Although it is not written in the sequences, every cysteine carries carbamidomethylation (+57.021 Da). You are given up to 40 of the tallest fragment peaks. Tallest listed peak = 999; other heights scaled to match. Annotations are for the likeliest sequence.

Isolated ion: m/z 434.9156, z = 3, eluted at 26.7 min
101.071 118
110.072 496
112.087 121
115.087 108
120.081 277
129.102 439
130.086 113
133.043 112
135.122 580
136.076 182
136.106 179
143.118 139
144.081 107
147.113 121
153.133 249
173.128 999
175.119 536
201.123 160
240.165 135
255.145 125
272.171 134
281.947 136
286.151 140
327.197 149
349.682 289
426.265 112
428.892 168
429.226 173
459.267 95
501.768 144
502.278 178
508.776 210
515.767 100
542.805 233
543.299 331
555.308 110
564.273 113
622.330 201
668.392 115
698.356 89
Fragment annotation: 153.133 (y1); 240.165 (y2); 327.197 (y3); 426.265 (y4); 555.308 (y5); 668.392 (y6); 459.267 (y8^2+); 201.123 (b2); 135.122 (y1-H2O); 136.106 (y1-NH3); 542.805 (y10-H2O^2+); 543.299 (y10-NH3^2+); 173.128 (a2); 101.071 (imm(Q))
Proposed sequence: SLQGDK[Label:13C(6)]LEVSSK[Label:13C(6)]
ID confidence: 99%
Share of listed intensity explained: 42%
Source protein: Transforming growth factor-beta-induced protein ig-h3 (Tgfbi, P82198)
Species: Mus musculus
Neutral mass: 1301.725 Da
Order not fixed by the main ion series: S1-L2, Q3-G4, D5-K6

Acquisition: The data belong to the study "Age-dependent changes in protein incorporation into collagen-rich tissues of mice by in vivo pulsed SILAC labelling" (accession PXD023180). The sample was prepared from Mus musculus. Sample conditions: treatment: pulsed SILAC heavy lysine diet. The proteins were cleaved with trypsin. Fragmentation = HCD.